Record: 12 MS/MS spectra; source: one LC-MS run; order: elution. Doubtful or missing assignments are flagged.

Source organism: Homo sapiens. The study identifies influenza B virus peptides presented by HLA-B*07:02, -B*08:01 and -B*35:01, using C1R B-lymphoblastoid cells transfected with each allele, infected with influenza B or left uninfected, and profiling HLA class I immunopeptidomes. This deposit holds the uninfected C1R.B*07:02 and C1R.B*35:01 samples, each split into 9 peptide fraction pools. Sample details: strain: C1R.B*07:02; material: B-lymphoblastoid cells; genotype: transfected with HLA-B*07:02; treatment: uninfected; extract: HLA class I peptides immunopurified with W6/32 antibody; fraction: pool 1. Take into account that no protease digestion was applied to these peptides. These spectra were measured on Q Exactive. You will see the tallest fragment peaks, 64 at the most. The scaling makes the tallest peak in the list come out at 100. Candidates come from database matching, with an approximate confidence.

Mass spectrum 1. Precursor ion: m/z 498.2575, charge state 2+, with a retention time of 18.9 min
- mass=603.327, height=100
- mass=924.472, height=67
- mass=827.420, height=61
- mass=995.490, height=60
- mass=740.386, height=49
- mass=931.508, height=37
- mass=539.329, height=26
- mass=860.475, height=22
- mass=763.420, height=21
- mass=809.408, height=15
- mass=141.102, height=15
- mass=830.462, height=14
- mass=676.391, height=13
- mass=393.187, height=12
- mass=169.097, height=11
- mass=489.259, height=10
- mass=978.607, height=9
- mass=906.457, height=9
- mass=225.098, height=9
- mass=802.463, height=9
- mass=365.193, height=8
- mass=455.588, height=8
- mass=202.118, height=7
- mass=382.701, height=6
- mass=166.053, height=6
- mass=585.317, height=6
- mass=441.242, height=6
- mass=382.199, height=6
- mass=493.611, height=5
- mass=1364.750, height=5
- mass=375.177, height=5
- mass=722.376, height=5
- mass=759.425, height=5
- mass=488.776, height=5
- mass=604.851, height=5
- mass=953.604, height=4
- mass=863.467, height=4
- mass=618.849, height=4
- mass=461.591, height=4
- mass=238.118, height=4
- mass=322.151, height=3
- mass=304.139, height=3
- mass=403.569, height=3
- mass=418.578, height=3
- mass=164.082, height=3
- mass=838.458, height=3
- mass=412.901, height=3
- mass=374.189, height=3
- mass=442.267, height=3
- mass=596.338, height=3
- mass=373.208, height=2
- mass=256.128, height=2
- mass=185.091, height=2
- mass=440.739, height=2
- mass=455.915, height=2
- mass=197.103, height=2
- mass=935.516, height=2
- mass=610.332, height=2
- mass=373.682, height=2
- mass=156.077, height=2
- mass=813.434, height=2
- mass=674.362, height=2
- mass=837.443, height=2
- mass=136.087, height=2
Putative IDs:
1. APSHPRALM(+15.99) [probable]
Molecular formula: C42H70N14O12S
Intensity explained: 67%
Taxon: Homo sapiens
Marked peaks:
y5: 603.327
y8: 924.472
y7: 827.420
y6: 740.386
y5-64: 539.329
y8-64: 860.475
y7-64: 763.420
y7-18: 809.408
a2: 141.102
b8: 830.462
y6-64: 676.391
b4: 393.187
b2: 169.097
y8-18: 906.457
internal SH: 225.098
a8: 802.463
a4: 365.193
y1: 166.053
b4-18: 375.177
b3-18: 238.118
internal PSH: 322.151
internal PSH-18: 304.139
b3: 256.128
internal PS: 185.091
internal SH-28: 197.103
b8-17: 813.434

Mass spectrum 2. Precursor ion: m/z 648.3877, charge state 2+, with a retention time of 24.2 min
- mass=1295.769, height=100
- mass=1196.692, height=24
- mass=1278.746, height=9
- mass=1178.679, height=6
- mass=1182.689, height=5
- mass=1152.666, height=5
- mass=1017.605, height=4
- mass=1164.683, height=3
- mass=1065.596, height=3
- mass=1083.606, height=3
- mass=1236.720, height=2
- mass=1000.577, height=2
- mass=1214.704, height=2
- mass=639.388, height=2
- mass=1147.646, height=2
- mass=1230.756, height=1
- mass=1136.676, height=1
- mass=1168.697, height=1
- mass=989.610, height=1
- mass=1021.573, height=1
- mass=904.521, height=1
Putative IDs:
1. RPRKTGHALFL [probable]
Molecular formula: C59H98N20O13
Intensity explained: 64%
Taxon: Homo sapiens
Marked peaks:
precursor: 1295.769
b9: 1017.605
b10: 1164.683
b9-17: 1000.577
precursor-18^2+: 639.388
b10-17: 1147.646
a10: 1136.676
a9: 989.610
b8: 904.521

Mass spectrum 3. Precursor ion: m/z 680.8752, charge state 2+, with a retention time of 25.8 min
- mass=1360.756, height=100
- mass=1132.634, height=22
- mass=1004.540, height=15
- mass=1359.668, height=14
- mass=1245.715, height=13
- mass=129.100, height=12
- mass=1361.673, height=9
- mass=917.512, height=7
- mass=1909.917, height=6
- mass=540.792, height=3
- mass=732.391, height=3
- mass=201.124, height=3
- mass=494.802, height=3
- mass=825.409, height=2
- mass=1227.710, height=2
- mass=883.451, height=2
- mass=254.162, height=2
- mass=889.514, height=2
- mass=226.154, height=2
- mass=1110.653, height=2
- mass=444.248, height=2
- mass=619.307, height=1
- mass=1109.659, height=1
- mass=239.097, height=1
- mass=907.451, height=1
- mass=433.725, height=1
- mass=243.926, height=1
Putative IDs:
1. DIKSGKLSRELD [confident]
Molecular formula: C57H101N17O21
Intensity explained: 73%
Taxon: Homo sapiens
Marked peaks:
precursor: 1360.756
y10: 1132.634
y9: 1004.540
y11: 1245.715
y8: 917.512
y6: 732.391
a2: 201.124
b11: 1227.710
b4: 444.248
y5: 619.307

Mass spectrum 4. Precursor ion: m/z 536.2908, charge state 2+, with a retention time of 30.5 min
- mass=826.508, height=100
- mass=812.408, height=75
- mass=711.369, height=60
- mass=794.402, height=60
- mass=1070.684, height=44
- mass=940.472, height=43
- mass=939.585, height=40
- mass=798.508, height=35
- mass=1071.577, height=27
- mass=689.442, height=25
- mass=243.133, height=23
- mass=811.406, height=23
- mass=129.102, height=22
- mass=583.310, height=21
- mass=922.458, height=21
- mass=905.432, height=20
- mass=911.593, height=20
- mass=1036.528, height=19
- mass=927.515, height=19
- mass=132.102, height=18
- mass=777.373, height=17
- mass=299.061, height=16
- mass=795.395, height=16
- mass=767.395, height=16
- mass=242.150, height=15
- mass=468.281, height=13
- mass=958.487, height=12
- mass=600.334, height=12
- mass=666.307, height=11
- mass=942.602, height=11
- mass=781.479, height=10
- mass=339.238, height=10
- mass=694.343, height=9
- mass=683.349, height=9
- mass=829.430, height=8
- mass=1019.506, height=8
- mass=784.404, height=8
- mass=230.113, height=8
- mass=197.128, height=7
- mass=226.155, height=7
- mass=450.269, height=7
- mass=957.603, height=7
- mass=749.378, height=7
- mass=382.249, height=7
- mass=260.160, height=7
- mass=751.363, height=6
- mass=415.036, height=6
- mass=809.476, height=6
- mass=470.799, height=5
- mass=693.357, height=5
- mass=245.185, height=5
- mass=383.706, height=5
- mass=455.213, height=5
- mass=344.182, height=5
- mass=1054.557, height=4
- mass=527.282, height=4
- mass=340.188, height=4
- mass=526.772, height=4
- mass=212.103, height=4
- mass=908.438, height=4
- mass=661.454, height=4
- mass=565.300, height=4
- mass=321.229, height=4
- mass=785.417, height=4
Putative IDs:
1. KPLEDQTQL [probable]
Molecular formula: C46H78N12O17
Intensity explained: 40%
Taxon: Homo sapiens
Marked peaks:
b7: 812.408
b6: 711.369
b7-18: 794.402
b8: 940.472
y2-17: 243.133
b5: 583.310
b8-18: 922.458
y1: 132.102
y2-18: 242.150
b4: 468.281
b3: 339.238
b6-17: 694.343
b2: 226.155
b4-18: 450.269
y2: 260.160
b6-18: 693.357
internal PLED: 455.213
y3-17: 344.182
precursor-18^2+: 527.282
internal PLE: 340.188
b5-18: 565.300
b3-18: 321.229

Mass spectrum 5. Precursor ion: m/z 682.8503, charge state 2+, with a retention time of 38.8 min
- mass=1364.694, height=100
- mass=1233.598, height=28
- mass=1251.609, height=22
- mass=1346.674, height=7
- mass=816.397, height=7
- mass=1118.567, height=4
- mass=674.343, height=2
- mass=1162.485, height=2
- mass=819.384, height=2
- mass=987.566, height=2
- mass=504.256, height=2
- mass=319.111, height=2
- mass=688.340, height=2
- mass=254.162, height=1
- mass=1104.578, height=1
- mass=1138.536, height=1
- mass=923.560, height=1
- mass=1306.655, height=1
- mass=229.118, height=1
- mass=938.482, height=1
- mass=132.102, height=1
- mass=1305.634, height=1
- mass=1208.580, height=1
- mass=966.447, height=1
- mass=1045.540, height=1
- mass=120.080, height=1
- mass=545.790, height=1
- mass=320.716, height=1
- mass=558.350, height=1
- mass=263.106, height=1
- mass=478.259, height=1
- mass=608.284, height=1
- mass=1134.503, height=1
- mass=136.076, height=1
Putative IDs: no confident match

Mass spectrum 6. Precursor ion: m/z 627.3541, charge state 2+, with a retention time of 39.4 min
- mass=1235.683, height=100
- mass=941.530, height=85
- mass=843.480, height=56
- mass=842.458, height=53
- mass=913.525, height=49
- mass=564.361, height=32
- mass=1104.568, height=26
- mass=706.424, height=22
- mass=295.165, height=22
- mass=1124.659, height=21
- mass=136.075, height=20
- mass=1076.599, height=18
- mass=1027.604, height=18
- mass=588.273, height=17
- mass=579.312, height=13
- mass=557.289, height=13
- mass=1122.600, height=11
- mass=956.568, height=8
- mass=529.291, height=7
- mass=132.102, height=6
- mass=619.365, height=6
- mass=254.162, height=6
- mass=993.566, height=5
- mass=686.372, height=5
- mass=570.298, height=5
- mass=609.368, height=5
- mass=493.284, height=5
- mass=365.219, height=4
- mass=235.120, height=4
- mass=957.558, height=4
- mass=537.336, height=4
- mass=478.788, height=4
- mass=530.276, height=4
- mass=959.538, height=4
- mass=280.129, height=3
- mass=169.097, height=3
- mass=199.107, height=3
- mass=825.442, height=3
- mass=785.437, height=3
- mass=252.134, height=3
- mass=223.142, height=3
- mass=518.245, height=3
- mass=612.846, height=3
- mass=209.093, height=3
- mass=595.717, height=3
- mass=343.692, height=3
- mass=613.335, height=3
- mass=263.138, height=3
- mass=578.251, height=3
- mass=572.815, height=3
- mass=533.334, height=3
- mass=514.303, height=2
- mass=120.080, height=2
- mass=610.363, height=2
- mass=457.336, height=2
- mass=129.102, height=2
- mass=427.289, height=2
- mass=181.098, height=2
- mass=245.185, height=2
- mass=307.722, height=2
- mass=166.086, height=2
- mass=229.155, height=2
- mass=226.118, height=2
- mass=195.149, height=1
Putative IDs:
1. EPALHRVGVYL [confident]
Molecular formula: C58H92N16O15
Intensity explained: 49%
Taxon: Homo sapiens
Marked peaks:
b9-18: 941.530
y7: 843.480
b8-18: 842.458
y6: 706.424
y2: 295.165
y10: 1124.659
imm. Y: 136.075
y9: 1027.604
b10: 1122.600
y8: 956.568
y1: 132.102
b6-18: 686.372
y8^2+: 478.788
b5-18: 530.276
b9: 959.538
b3-18: 280.129
internal PA: 169.097
a2: 199.107
b7-18: 785.437
b2-18: 209.093
b6-18^2+: 343.692
internal VY: 263.138
y9^2+: 514.303

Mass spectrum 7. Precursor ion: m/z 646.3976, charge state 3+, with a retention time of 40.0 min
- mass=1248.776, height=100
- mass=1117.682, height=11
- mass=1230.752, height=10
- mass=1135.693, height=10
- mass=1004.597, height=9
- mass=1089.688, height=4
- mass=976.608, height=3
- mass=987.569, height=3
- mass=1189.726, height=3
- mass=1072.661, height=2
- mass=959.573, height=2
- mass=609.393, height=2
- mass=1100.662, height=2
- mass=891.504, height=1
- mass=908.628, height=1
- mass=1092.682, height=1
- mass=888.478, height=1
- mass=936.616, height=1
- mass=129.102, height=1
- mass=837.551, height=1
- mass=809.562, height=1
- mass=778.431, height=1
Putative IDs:
1. KPISKAVIVLNEGIKVQT [possible]
Marked peaks:
a9: 908.628
y8: 888.478
b9: 936.616
b8: 837.551
a8: 809.562

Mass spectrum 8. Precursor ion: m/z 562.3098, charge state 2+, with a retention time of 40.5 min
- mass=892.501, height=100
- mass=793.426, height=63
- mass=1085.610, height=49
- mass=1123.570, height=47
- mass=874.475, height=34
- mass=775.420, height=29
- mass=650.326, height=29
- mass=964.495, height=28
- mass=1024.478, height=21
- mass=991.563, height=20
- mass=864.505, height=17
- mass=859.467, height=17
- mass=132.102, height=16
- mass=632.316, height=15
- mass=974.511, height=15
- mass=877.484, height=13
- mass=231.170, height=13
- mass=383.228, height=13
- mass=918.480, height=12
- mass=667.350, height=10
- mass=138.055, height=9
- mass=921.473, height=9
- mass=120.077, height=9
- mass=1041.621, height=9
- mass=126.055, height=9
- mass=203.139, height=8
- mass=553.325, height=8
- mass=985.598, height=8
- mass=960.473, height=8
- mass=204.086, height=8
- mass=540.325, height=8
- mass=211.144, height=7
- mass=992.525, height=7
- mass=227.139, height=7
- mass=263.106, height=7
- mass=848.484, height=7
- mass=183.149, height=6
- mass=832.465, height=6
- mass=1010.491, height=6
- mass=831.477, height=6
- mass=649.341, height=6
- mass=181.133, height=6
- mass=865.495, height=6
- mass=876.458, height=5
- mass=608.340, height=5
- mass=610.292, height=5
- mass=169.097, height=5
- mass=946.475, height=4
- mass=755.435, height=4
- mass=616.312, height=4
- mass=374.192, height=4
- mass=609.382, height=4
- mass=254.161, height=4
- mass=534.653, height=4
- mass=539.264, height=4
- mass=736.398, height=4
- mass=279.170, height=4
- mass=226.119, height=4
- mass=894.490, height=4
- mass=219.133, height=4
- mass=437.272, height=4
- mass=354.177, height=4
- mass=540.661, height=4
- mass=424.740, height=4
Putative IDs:
1. APITPQQGQAL [confident]
Molecular formula: C49H82N14O16
Intensity explained: 18%
Taxon: Homo sapiens
Marked peaks:
b8: 793.426
y1: 132.102
b10-18: 974.511
b4: 383.228
b9: 921.473
y2: 203.139
b6: 608.340
internal PQQGQA: 610.292
b2: 169.097
b7: 736.398
internal PQQ: 354.177

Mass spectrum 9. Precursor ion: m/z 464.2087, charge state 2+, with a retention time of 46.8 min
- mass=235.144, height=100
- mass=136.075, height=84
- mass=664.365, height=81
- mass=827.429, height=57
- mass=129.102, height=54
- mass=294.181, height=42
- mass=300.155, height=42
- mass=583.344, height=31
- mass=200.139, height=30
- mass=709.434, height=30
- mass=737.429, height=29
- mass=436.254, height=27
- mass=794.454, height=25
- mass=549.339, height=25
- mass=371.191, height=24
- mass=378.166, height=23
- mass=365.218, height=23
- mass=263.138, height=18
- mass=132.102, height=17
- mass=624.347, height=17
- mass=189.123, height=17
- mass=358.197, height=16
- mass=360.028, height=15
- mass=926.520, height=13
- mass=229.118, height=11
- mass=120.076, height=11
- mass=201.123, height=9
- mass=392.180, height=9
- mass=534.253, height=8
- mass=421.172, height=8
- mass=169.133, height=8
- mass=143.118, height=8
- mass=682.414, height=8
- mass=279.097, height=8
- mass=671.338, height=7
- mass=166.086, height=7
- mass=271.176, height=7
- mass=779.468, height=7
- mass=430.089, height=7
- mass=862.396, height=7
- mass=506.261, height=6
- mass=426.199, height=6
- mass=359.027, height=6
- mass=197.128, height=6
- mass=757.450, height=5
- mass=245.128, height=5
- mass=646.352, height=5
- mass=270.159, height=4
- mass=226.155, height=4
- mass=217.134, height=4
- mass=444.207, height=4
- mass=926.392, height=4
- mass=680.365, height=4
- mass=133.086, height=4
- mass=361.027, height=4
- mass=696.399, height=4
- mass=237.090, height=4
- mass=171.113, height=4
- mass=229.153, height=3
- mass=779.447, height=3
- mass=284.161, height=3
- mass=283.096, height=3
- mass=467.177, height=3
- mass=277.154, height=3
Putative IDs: unidentified

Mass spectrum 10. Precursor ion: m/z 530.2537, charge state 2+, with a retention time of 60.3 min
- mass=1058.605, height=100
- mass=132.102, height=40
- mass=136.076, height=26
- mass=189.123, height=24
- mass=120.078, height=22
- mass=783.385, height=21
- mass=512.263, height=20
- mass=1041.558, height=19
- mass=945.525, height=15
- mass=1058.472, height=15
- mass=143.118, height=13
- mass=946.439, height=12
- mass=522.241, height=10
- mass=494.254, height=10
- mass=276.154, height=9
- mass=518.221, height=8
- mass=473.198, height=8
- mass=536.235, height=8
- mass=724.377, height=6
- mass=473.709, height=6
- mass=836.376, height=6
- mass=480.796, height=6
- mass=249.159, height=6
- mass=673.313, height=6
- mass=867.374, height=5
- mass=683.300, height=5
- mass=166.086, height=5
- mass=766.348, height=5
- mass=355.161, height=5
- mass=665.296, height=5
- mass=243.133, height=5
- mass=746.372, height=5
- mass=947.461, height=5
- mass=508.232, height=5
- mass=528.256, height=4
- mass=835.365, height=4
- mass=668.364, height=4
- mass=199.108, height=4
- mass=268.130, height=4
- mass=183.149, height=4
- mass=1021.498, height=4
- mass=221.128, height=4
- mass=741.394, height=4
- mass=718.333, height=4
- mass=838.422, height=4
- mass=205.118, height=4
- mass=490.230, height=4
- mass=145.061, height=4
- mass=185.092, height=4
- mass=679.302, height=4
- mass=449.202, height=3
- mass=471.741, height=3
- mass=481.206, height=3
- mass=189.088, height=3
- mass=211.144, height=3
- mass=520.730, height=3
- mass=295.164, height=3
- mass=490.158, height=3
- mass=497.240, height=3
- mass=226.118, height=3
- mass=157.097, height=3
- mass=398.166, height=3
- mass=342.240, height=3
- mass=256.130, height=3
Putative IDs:
1. SPTSYFTSGL [confident]
Molecular formula: C48H70N10O17
Intensity explained: 25%
Taxon: Homo sapiens
Marked peaks:
y1: 132.102
imm. Y: 136.076
y2: 189.123
y3: 276.154
b5-18: 518.221
b5: 536.235
b6: 683.300
b4-18: 355.161
b6-18: 665.296
b3-18: 268.130
b2: 185.092
internal PTSY: 449.202
a2: 157.097

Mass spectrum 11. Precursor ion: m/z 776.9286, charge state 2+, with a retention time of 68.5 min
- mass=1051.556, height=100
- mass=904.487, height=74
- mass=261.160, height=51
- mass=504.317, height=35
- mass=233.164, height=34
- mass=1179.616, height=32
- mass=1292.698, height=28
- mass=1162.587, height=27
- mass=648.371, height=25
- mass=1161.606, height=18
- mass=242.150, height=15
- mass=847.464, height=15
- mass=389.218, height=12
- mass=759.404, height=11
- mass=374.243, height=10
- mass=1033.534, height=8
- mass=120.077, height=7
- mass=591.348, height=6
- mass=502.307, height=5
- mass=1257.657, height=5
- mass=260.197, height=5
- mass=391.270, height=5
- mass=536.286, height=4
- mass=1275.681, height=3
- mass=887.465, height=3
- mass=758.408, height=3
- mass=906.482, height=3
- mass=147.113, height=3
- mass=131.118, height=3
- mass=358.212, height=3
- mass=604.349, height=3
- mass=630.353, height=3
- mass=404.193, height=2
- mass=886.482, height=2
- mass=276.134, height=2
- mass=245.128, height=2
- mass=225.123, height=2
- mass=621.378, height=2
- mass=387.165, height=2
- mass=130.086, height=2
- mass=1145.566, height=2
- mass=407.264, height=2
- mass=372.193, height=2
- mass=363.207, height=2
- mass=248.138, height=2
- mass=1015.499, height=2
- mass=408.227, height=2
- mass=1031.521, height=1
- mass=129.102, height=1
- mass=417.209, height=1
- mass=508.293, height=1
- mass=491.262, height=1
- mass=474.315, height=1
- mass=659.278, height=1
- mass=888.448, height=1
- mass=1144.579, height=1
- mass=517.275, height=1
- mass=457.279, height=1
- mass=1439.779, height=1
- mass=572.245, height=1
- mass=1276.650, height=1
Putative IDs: none found

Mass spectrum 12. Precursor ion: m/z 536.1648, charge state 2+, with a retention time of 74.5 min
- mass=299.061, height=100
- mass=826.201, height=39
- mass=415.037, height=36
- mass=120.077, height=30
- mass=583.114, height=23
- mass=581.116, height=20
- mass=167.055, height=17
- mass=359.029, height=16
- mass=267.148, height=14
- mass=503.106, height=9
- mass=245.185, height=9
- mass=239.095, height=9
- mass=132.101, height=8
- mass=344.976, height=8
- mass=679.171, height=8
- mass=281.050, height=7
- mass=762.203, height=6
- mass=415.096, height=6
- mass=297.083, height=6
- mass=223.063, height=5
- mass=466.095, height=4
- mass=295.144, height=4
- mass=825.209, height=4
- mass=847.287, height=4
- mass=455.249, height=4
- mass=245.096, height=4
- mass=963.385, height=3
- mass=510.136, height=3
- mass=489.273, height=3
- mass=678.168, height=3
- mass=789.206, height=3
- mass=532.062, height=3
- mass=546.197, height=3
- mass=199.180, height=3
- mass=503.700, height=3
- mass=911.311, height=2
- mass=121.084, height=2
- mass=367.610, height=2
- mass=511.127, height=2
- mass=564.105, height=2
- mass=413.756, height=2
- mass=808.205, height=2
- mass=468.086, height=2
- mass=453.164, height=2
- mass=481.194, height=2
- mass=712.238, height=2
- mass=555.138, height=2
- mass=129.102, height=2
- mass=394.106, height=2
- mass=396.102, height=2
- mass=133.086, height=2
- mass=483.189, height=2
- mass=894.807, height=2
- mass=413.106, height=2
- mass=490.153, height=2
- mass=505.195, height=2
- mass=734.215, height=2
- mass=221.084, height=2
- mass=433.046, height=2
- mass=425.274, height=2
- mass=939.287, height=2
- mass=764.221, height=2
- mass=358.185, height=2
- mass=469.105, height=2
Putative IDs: no peptide assigned